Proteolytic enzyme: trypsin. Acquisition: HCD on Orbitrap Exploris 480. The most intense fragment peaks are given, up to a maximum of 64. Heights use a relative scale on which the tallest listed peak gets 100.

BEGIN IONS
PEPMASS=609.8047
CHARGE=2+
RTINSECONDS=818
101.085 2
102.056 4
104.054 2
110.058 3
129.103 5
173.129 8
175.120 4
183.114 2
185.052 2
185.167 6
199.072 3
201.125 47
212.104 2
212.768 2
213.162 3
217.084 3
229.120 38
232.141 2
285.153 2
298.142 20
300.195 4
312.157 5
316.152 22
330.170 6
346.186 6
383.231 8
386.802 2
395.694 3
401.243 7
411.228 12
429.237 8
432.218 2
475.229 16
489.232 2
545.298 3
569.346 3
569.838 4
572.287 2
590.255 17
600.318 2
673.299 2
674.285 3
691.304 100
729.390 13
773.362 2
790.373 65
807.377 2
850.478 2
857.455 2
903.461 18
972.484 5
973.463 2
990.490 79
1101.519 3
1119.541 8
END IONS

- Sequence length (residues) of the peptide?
  Its length is 11 residues.

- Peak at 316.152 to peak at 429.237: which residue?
  Observed difference: 113.085. Matching residue: leucine or isoleucine (L/I). Residue mass: 113.084.

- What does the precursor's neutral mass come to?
  Neutral mass: 1217.595 Da; formula: (m/z − 1.00728) × 2.

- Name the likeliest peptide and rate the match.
  VESLVTDENGR [0.99]

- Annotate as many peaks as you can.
  - immonium E, 102.056
- y1, 175.120
- int LV-CO, 185.167
- int ES-H2O, 199.072
- a2, 201.125
- int LV, 213.162
- int ES, 217.084
- b2, 229.120
- y2, 232.141
- b3-H2O, 298.142
- int SLV, 300.195
- int ESL-H2O, 312.157
- b3, 316.152
- int ESL, 330.170
- y3, 346.186
- y7++, 395.694
- a4, 401.243
- b4-H2O, 411.228
- b4, 429.237
- y4, 475.229
- y5, 590.255
- y6-H2O, 673.299
- y6, 691.304
- y7, 790.373
- y8, 903.461
- y9-H2O, 972.484
- y9-NH3, 973.463
- y9, 990.490
- y10-H2O, 1101.519
- y10, 1119.541